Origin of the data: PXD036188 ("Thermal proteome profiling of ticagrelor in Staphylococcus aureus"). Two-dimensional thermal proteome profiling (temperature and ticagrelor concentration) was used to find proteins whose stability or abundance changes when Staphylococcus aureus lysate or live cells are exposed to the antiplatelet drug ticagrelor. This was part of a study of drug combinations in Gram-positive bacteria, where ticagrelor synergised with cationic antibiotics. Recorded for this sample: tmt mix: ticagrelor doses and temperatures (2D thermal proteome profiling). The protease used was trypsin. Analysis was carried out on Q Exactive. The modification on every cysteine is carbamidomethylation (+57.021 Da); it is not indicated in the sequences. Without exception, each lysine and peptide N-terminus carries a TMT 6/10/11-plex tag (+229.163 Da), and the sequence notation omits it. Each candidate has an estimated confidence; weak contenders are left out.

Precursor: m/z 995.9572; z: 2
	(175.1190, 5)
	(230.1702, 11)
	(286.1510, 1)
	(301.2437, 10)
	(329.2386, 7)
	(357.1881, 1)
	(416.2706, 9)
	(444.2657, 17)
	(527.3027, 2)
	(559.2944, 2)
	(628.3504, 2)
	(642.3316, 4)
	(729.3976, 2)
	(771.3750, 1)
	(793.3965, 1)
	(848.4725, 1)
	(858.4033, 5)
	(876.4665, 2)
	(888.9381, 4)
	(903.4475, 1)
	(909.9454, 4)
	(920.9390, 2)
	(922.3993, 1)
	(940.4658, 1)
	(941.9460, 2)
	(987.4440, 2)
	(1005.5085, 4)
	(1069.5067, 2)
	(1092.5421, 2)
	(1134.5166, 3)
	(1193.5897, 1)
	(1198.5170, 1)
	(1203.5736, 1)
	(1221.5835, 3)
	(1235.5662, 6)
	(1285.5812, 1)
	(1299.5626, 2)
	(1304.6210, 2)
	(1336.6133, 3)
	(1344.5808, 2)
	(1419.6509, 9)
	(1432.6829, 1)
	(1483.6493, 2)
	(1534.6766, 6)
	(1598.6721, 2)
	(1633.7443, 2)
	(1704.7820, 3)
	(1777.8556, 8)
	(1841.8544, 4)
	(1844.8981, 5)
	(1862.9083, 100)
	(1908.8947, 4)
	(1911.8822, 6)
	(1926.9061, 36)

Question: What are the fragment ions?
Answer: {"b2": 444.2657, "tag ion": 230.1702, "a1": 301.2437, "a2": 416.2706, "b1": 329.2386, "y10-CH4SO": 1235.5662, "y7-CH4SO": 858.4033, "y1": 175.1190, "b7-CH4SO": 1005.5085, "y5-CH4SO": 642.3316, "b9-CH4SO": 1221.5835, "y11-CH4SO": 1336.6133, "y9-CH4SO": 1134.5166, "y10": 1299.5626, "b6-CH4SO": 876.4665, "y12-CH4SO": 1483.6493, "b3-CH4SO": 527.3027, "b4-CH4SO": 628.3504, "b7": 1069.5067, "b5-CH4SO": 729.3976, "y13-CH4SO": 1598.6721, "b8-CH4SO": 1092.5421, "p-NH3++": 987.4440, "y4": 559.2944, "y2-NH3": 286.1510, "b9": 1285.5812, "b5": 793.3965, "b6": 940.4658, "y6-CH4SO": 771.3750, "y9": 1198.5170, "y7": 922.3993}

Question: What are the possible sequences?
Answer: {"VDM(ox)TTFESEM(ox)QQQR": 0.99}

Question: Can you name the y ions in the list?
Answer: y1, y4, y7, y9 and y10.

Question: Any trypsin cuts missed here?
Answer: No.

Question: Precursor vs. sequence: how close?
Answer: The calculated m/z comes out at 995.9560, for an error of +1.2 ppm.